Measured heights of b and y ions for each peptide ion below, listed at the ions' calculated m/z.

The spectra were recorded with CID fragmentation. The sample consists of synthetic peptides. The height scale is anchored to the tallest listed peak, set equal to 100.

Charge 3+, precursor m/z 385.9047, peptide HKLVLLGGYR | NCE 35
452.225(100.0) "y4"
352.745(45.8) "b6++"
339.700(29.5) "y6++"
565.309(26.6) "y5"
296.202(23.0) "b5++"
283.158(22.4) "y5++"
591.398(17.3) "b5"
395.204(12.9) "y3"
478.314(8.6) "b4"
379.245(2.7) "b3"
239.660(1.5) "b4++"
678.393(1.2) "y6"
509.824(1.2) "y9++"
704.482(1.1) "b6"
175.119(1.0) "y1"
266.161(0.5) "b2"
409.766(0.4) "b8++"
491.298(0.4) "b9++"
198.106(0.3) "y3++"
169.595(0.1) "y2++"
445.777(0.1) "y8++"
381.255(0.1) "b7++"
818.525(0.1) "b8"
190.126(0.1) "b3++"

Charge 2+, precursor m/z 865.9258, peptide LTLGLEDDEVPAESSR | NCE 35
646.315(100.0) "y6"
1085.536(31.2) "b10"
758.860(17.9) "y14++"
1233.523(15.4) "y11"
1104.480(12.6) "y10"
745.384(12.1) "y7"
1403.629(5.8) "y13"
989.453(5.4) "y9"
986.468(5.1) "b9"
349.183(4.8) "y3"
1382.669(4.7) "b13"
874.427(4.6) "y8"
742.398(3.4) "b7"
1346.607(2.7) "y12"
627.371(2.6) "b6"
478.226(2.2) "y4"
498.329(2.2) "b5"
549.263(1.5) "y5"
1253.626(1.4) "b12"
1469.701(1.2) "b14"
385.245(1.2) "b4"
809.384(1.1) "y15++"
702.318(1.0) "y13++"
1182.589(0.9) "b11"
1516.713(0.9) "y14"
262.151(0.5) "y2"
1556.733(0.4) "b15"
673.807(0.3) "y12++"
328.223(0.1) "b3"
617.265(0.1) "y11++"

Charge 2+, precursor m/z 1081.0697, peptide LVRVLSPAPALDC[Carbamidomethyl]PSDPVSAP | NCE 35
944.503(100.0) "b18++"
988.019(86.9) "b19++"
836.535(86.6) "b8"
929.403(54.8) "y9"
1691.879(50.0) "b16"
1325.604(46.0) "y13"
1044.430(44.4) "y10"
581.413(42.1) "b5"
1232.736(41.2) "b12"
1024.528(39.6) "y20++"
1493.694(35.6) "y15"
1392.767(33.9) "b13"
668.445(32.8) "b6"
1117.709(27.1) "b11"
1580.726(26.6) "y16"
894.969(26.4) "b17++"
769.373(25.4) "y8"
846.443(22.9) "b16++"
1004.625(22.2) "b10"
933.588(19.1) "b9"
470.261(16.2) "y5"
468.329(13.8) "b4"
672.320(11.6) "y7"
1157.514(11.5) "y11"
745.413(10.5) "b14++"
585.288(8.8) "y6"
369.261(7.8) "b3"
1576.852(7.5) "b15"
1693.810(4.6) "y17"
765.498(4.4) "b7"
1396.641(4.2) "y14"
1489.820(4.2) "b14"
559.358(3.9) "b11++"
373.208(3.5) "y4"
1788.931(3.5) "b17"
1792.879(3.2) "y18"
974.993(2.4) "y19++"
1228.551(2.0) "y12"
1975.032(0.8) "b19"

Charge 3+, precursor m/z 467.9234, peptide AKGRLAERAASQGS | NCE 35
441.767(100.0) "b8++"
163.071(72.8) "y2"
200.139(28.1) "b2"
477.286(18.6) "b9++"
378.162(17.4) "y4"
363.716(15.0) "b7++"
299.195(13.5) "b6++"
438.712(9.2) "y9++"
291.130(9.1) "y3"
403.194(8.3) "y8++"
597.383(7.3) "b6"
257.161(6.1) "b3"
520.236(3.5) "y6"
726.426(2.9) "b7"
805.380(2.6) "y8"
129.084(1.5) "b3++"
876.417(1.3) "y9"
676.337(1.2) "y7"
413.262(0.7) "b4"
207.135(0.6) "b4++"
526.346(0.4) "b5"
989.501(0.3) "y10"

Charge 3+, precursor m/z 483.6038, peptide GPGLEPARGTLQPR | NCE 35
498.291(100.0) "y9++"
562.812(79.7) "y10++"
647.865(72.6) "y12++"
619.354(12.8) "y11++"
454.230(12.5) "b5"
325.187(11.6) "b4"
212.103(6.0) "b3"
468.749(4.9) "b10++"
155.081(4.5) "b2"
671.383(1.6) "y6"
513.314(1.4) "y4"
400.230(1.3) "y3"
449.764(1.0) "y8++"
525.291(1.0) "b11++"
414.246(0.9) "y7++"
589.320(0.8) "b12++"
272.172(0.7) "y2"
418.225(0.6) "b9++"
307.685(0.6) "y5++"
622.320(0.5) "b7"
614.362(0.4) "y5"
637.846(0.4) "b13++"
696.391(0.3) "y13++"
551.282(0.3) "b6"
175.119(0.3) "y1"
257.161(0.1) "y4++"
835.442(0.1) "b9"
200.619(0.1) "y3++"
936.490(0.1) "b10"
778.421(0.1) "b8"
1049.574(0.1) "b11"
1177.632(0.1) "b12"
336.195(0.1) "y6++"
995.574(0.1) "y9"
898.522(0.1) "y8"
136.589(0.1) "y2++"
827.485(0.1) "y7"

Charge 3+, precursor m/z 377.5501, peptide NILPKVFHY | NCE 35
452.258(100.0) "y7++"
395.716(24.8) "y6++"
228.134(14.0) "b2"
508.800(6.4) "y8++"
283.142(2.6) "y4++"
475.285(1.7) "b8++"
347.190(1.5) "y5++"
182.081(1.3) "y1"
466.208(1.3) "y3"
341.218(1.1) "b3"
565.277(0.8) "y4"
566.366(0.5) "b5"
790.425(0.3) "y6"
333.221(0.3) "b6++"
693.372(0.3) "y5"
319.140(0.2) "y2"
438.271(0.2) "b4"
812.503(0.1) "b7"

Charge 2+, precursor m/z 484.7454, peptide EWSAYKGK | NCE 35
653.362(100.0) "y6"
420.224(35.5) "y7++"
495.293(31.1) "y4"
566.330(20.4) "y5"
332.229(18.0) "y3"
316.129(17.6) "b2"
822.378(11.4) "b7"
204.134(9.7) "y2"
327.184(9.6) "y6++"
474.198(9.2) "b4"
637.262(7.3) "b5"
411.693(7.2) "b7++"
839.441(7.0) "y7"
403.161(5.4) "b3"
147.113(4.8) "y1"
765.357(2.6) "b6"
383.182(2.1) "b6++"
248.150(0.5) "y4++"

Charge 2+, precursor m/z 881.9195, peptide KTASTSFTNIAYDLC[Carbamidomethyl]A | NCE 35
837.396(100.0) "b15++"
1051.542(31.5) "b10"
1122.579(18.2) "b11"
712.297(17.8) "y6"
1513.753(16.5) "b14"
1285.642(15.7) "b12"
824.415(14.1) "b8"
825.381(13.0) "y7"
757.380(11.3) "b14++"
723.367(11.1) "b7"
641.260(10.9) "y5"
700.838(7.1) "b13++"
939.424(6.7) "y8"
938.458(5.9) "b9"
1400.669(5.3) "b13"
1040.472(4.7) "y9"
478.197(4.6) "y4"
576.299(3.7) "b6"
363.170(3.5) "y3"
526.275(2.9) "b10++"
643.325(2.5) "b12++"
489.267(2.0) "b5"
1187.540(1.9) "y10"
1462.652(1.8) "y13"
1274.572(1.6) "y11"
250.086(1.5) "y2"
1375.620(1.0) "y12"
388.219(1.0) "b4"
301.187(0.7) "b3"
1634.737(0.6) "y15"
1533.689(0.3) "y14"

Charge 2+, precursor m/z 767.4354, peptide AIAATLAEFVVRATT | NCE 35
707.906(100.0) "b14++"
621.864(37.9) "b12++"
1242.720(25.6) "b12"
657.382(19.1) "b13++"
1086.619(16.8) "b11"
448.251(13.8) "y4"
1313.758(13.8) "b13"
987.551(10.0) "b10"
547.320(7.0) "y5"
888.483(3.7) "b9"
993.536(3.4) "y9"
256.166(3.3) "b3"
646.388(3.1) "y6"
793.457(2.8) "y7"
541.334(2.7) "b6"
922.499(2.6) "y8"
741.414(2.5) "b8"
292.150(2.2) "y3"
428.250(1.8) "b5"
612.372(0.9) "b7"
1106.620(0.7) "y10"
327.203(0.7) "b4"
221.113(0.6) "y2"
1207.668(0.5) "y11"
675.375(0.2) "y13++"
1349.742(0.2) "y13"
1278.705(0.2) "y12"
1414.805(0.1) "b14"
497.272(0.1) "y9++"
604.338(0.1) "y11++"
397.232(0.1) "y7++"
639.856(0.1) "y12++"
553.814(0.1) "y10++"

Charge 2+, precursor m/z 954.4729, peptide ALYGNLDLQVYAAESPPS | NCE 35
1608.790(100.0) "b15"
821.368(73.7) "y8"
1521.758(65.0) "b14"
1087.578(51.5) "b10"
920.436(41.8) "y9"
860.451(32.7) "b8"
1321.679(31.0) "b12"
658.304(25.8) "y7"
988.510(25.6) "b9"
1250.642(24.7) "b11"
300.155(22.5) "y3"
587.267(21.8) "y6"
1048.495(21.5) "y10"
1392.716(17.3) "b13"
1276.606(13.4) "y12"
387.187(10.3) "y4"
632.340(6.6) "b6"
1560.754(5.8) "y15"
747.367(5.6) "b7"
1503.733(5.2) "y14"
1705.843(4.1) "b16"
519.256(3.4) "b5"
1389.690(3.1) "y13"
405.213(2.7) "b4"
516.230(2.4) "y5"
348.192(1.2) "b3"

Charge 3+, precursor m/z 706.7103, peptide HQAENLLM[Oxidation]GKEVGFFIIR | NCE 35
927.003(100.0) "y16++"
695.424(68.8) "y5"
991.032(57.9) "y17++"
752.445(44.7) "y6"
980.556(33.5) "y8"
851.514(27.6) "y7"
634.309(20.7) "b11++"
806.416(17.5) "b7"
683.843(15.3) "b12++"
953.451(13.0) "b8"
891.485(12.7) "y15++"
693.331(12.6) "b6"
656.858(12.3) "y11++"
266.125(12.2) "b2"
826.963(10.9) "y14++"
548.355(10.6) "y4"
583.340(8.4) "y10++"
1165.673(8.1) "y10"
1010.472(8.0) "b9"
859.422(7.0) "b15++"
580.247(6.8) "b5"
347.169(5.9) "b6++"
769.942(4.7) "y13++"
401.287(4.3) "y3"
466.204(4.0) "b4"
554.829(3.7) "y9++"
972.506(3.2) "b17++"
785.888(2.8) "b14++"
348.216(2.5) "y5++"
1312.708(2.5) "y11"
1108.651(2.4) "y9"
337.162(2.2) "b3"
403.711(2.2) "b7++"
569.787(2.2) "b10++"
915.964(2.0) "b16++"
288.203(1.8) "y2"
1138.567(1.4) "b10"
490.782(1.1) "y8++"
477.229(1.0) "b8++"
426.261(1.0) "y7++"
712.354(1.0) "b13++"
1425.792(0.6) "y12"
376.726(0.5) "y6++"
1267.610(0.5) "b11"
1366.678(0.4) "b12"
201.147(0.4) "y3++"
290.627(0.3) "b5++"
1652.919(0.3) "y14"
1570.768(0.2) "b14"

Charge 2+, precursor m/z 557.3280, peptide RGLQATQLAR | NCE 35
939.537(100.0) "b9"
957.548(68.7) "y9"
755.416(65.6) "b7"
868.500(44.5) "b8"
175.119(34.5) "y1"
526.310(31.1) "b5"
659.383(19.4) "y6"
455.272(16.4) "b4"
900.526(14.7) "y8"
627.357(12.6) "b6"
588.346(11.8) "y5"
787.442(11.5) "y7"
470.272(10.2) "b9++"
434.754(10.0) "b8++"
359.240(5.4) "y3"
487.299(5.0) "y4"
246.156(5.0) "y2"
327.214(4.6) "b3"
314.182(3.5) "b6++"
378.212(3.3) "b7++"
214.130(2.3) "b2"
479.277(1.5) "y9++"
394.225(0.9) "y7++"
263.658(0.8) "b5++"
330.195(0.4) "y6++"